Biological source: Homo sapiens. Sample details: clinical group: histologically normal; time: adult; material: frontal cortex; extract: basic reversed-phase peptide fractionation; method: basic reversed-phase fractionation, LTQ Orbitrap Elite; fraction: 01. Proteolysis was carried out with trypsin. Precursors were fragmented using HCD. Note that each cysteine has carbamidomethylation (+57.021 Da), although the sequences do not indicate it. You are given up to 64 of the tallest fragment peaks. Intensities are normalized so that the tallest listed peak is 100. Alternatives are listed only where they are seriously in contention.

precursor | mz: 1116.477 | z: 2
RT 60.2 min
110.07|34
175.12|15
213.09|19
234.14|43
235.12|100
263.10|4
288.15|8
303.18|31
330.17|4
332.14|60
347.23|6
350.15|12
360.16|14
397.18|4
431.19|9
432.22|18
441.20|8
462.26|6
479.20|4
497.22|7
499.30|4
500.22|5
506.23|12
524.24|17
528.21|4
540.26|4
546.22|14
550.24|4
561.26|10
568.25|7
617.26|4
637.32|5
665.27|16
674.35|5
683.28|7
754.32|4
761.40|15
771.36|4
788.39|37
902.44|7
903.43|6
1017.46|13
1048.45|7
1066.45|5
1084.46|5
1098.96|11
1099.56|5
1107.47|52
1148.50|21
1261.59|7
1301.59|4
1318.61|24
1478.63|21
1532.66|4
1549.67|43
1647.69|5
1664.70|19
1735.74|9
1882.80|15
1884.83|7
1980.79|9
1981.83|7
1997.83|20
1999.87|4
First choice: HPDFADACGLMNN(deam)NIEEQR
Match probability: 0.60
Runners-up: HPDFADACGLMN(deam)NNIEEQR - 0.40
The site of the modification is ambiguous.
Protein: Dynamin-1-like protein (DNM1L, O00429) | Observed mass: 2230.939 Da
Interpreted peaks under the best match:
- 235.12: b2
- 332.14: b3-18
- 1107.47: prec-18^2
- 1549.67: y13
- 788.39: y6
- 110.07: H immonium
- 303.18: y2
- 1318.61: y11
- 1478.63: y12
- 1148.50: y9
- 1997.83: y17
- 1664.70: y14
- 213.09: internal PD
- 432.22: y3
- 665.27: b12^2
- 1882.80: y16
- 175.12: y1
- 360.16: internal PDF
- 546.22: internal PDFAD
- 1017.46: y8
- 350.15: b3
- 561.26: y4
- 431.19: internal PDFA
- 1735.74: y15
- 1980.79: y17-17
- 568.25: b5
- 1261.59: y10
- 497.22: b4
- 683.28: b6
- 1066.45: b10-18
- 674.35: y5
- 1084.46: b10
- 550.24: b5-18
- 771.36: y6-17
- 263.10: internal DF
- 479.20: b4-18
- 754.32: b7
- 617.26: internal PDFADA
- 540.26: a5
- 1301.59: y11-17